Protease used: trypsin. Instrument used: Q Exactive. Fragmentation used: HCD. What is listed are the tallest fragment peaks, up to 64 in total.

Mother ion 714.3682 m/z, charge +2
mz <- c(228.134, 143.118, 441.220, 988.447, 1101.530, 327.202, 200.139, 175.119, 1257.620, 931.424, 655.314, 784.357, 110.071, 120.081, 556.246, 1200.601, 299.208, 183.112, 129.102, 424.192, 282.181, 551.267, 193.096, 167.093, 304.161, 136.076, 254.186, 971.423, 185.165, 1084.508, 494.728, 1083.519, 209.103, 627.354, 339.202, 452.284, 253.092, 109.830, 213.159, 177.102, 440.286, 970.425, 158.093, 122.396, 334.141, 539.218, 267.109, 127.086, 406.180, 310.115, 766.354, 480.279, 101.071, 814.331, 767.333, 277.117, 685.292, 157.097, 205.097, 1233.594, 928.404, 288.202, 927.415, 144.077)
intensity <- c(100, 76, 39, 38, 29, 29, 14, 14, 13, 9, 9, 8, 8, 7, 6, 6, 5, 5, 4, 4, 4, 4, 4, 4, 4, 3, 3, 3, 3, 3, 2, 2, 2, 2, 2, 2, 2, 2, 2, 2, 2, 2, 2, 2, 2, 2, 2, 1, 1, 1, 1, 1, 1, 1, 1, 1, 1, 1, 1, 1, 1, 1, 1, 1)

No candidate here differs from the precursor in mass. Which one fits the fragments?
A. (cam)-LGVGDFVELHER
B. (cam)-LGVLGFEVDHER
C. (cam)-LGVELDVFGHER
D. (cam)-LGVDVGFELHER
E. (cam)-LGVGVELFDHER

Answer: B
Matching b and y ions: 9 for A, 16 for B, 9 for C, 9 for D and 10 for E.

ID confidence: very likely
Peak annotations: 110.071 imm H, 120.081 imm F, 129.102 internal-GV-CO, 143.118 a1, 157.097 internal-GV, 158.093 y1-NH3, 175.119 y1, 177.102 internal-GF-CO, 185.165 internal-VL-CO, 200.139 a2, 205.097 internal-GF, 213.159 internal-VL, 228.134 b2, 253.092 internal-DH, 267.109 internal-HE, 277.117 internal-FE, 299.208 a3, 304.161 y2, 327.202 b3, 334.141 internal-GFE, 424.192 y3-NH3, 440.286 b4, 441.220 y3, 494.728 y8++, 539.218 y4-NH3, 551.267 y9++, 556.246 y4, 655.314 y5, 767.333 y6-NH3, 784.357 y6, 931.424 y7, 971.423 y8-NH3, 988.447 y8, 1083.519 y9-H2O, 1084.508 y9-NH3, 1101.530 y9, 1200.601 y10, 1257.620 y11